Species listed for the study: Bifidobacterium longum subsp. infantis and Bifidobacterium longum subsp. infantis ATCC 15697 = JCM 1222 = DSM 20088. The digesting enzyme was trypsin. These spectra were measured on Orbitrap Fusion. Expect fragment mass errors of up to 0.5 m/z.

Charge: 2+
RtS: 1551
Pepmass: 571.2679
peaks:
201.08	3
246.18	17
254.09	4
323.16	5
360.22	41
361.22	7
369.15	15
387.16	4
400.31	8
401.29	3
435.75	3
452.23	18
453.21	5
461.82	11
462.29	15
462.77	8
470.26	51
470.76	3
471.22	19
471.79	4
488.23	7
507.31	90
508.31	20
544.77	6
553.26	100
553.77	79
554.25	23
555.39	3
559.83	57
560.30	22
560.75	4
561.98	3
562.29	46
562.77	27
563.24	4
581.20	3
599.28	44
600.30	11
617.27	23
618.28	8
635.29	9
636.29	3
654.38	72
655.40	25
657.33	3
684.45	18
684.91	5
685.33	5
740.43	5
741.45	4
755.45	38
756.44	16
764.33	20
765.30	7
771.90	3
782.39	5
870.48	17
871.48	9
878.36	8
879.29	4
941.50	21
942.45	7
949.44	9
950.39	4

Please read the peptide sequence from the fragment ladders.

With m/z 571.2679 and charge 2+, the precursor has a neutral mass of 1140.521 Da.

y ladder as read from the C-terminus, with water plus a proton (19.018) as the base:
y2 246.18: +227.16 = a gap, perhaps A + R, or K/Q + V, or L/I + N
y3 360.22: +114.04 = N
y4 507.31: +147.09 = F
y5 654.38: +147.07 = F
y6 755.45: +101.07 = T
y7 870.48: +115.03 = D
y8 941.50: +71.02 = A
Delta (MH+ - last y): 200.03 = a gap, perhaps A + E, or C + P, or L/I + S, or T + V

We read the b series from the N-terminus, starting from a proton (1.007):
b2 201.08: +200.07 = a gap, perhaps A + E, or C + P, or L/I + S, or T + V
b ion 387.16: +186.08 = a gap, perhaps W, or A + D, or E + G, or S + V
b ion 488.23: +101.07 = T
b ion 635.29: +147.06 = F
b ion 782.39: +147.10 = F
Last b ion to MH+ minus water: 341.13 = a stretch that the mass alone does not identify

These steps get as far as <200.07>ADTFFN<227.16>, leaving the gaps open.

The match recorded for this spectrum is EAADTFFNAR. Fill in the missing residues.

200.07 = EA (calculated 200.080)
227.16 = AR (calculated 227.138)
Its calculated mass is 1140.520 Da, and the precursor gives 1140.521.

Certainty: 99%
Assigned peaks: 201.08 (b2), 246.18 (y2), 254.09 (b3-H2O), 360.22 (y3), 361.22 (y3 isotope), 369.15 (b4-H2O), 387.16 (b4), 435.75 (y7 2+), 462.29 (y8-H2O 2+), 470.26 (b5-H2O), 488.23 (b5), 507.31 (y4), 508.31 (y4 isotope), 562.29 (p-H2O 2+), 617.27 (b6-H2O), 618.28 (b6-H2O isotope), 635.29 (b6), 636.29 (b6 isotope), 654.38 (y5), 655.40 (y5 isotope), 755.45 (y6), 756.44 (y6 isotope), 764.33 (b7-H2O), 765.30 (b7-H2O isotope), 782.39 (b7), 870.48 (y7), 871.48 (y7 isotope), 878.36 (b8-H2O), 879.29 (b8-H2O isotope), 941.50 (y8), 942.45 (y8 isotope), 949.44 (b9-H2O)